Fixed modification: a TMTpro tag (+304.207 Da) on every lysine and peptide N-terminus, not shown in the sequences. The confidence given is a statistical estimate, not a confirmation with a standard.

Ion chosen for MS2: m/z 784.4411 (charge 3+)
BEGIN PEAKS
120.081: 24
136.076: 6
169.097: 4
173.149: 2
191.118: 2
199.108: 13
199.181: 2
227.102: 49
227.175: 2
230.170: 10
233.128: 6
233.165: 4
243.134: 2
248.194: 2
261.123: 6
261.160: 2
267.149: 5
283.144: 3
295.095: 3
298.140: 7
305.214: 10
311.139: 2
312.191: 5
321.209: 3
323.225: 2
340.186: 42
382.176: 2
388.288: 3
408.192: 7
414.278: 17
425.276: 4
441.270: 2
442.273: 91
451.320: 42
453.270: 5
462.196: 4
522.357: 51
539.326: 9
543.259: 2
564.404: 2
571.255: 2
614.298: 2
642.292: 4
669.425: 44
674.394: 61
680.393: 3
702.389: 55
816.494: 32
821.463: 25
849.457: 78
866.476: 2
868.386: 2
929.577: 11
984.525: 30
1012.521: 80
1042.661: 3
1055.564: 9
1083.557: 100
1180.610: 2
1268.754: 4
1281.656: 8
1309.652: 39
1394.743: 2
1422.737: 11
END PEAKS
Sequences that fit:
  HPYFYAPELLFFAK - 0.99
PTMs: only the fixed ones
Formula: C106[13C]14H169N19[15N]4O25
Mass error: +0.2 ppm
Bond coverage: 13 of 13
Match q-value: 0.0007
Protein: Albumin (ALB, P02768)
Protein's organism: Homo sapiens
Measured neutral mass: 2350.301 Da
Explained peaks: 1083.56 b6, 442.27 b1, 1012.52 b5, 849.46 b4, 674.39 a3, 702.39 b3, 522.36 y2, 227.10 int. PE, 669.43 y3, 340.19 int. PEL, 451.32 y1, 1309.65 b8, 816.49 y4, 984.53 a5, 821.46 a4, 120.08 imm(F), 414.28 a1, 199.11 int. PE-CO, 929.58 y5, 1422.74 b9, 305.21 whole tag, 539.33 b2, 1055.56 a6, 1281.66 a8, 408.19 int. PYF, 298.14 int. APE, 261.12 int. PY, 136.08 imm(Y), 233.13 int. PY-CO, 453.27 int. PELL, 169.10 int. AP, 642.29 int. PYFYA, 1268.75 y8, 283.14 int. YF-CO, 1042.66 y6, 261.16 b2-H2O++, 243.13 int. EL, 1180.61 b7, 311.14 int. YF, 199.18 int. LL-CO, 1394.74 a9, 382.18 int. FYA, 227.18 int. LL, 571.26 int. PYFY

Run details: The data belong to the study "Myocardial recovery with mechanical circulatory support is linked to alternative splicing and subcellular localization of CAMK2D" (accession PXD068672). The sample material stems from Homo sapiens. The sample: material: left ventricular myocardium. The proteins underwent trypsin digestion. Note that the instrument was Q Exactive HF-X. Processing: isotope clusters collapsed and converted to charge 1; other peaks left as measured.